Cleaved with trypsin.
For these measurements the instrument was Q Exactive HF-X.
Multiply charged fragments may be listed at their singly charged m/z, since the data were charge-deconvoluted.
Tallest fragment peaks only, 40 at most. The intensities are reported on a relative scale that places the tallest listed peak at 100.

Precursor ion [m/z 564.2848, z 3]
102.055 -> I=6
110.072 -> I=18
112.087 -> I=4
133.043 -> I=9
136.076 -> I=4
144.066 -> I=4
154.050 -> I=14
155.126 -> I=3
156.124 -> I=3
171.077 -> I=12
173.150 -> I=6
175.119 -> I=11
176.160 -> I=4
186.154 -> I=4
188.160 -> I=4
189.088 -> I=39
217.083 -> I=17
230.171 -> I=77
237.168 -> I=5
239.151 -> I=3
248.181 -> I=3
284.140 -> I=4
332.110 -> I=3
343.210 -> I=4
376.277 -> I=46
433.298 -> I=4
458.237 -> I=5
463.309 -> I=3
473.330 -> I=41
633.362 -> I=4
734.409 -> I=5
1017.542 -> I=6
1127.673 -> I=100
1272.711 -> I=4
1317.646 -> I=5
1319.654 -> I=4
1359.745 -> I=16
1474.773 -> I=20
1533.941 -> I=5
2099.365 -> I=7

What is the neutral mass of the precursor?
1689.833 Da, which is the difference m/z − 1.00728 multiplied by 3.

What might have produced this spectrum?
#1 SEDSVRPWTC[Carbamidomethyl]PK[TMT6plex] (confidence 99%)

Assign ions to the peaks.
376.277: y1
473.330: y2
237.168: y2²⁺
633.362: y3
734.409: y4
1017.542: y6
1272.711: y8
1359.745: y9
1474.773: y10
217.083: b2
332.110: b3
189.088: a2
343.210: internal SVR
458.237: internal DSVR
102.055: imm. E
112.087: imm. R-NH3
133.043: imm. C(cam)
230.171: tag ion

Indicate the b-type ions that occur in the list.
b2 and b3.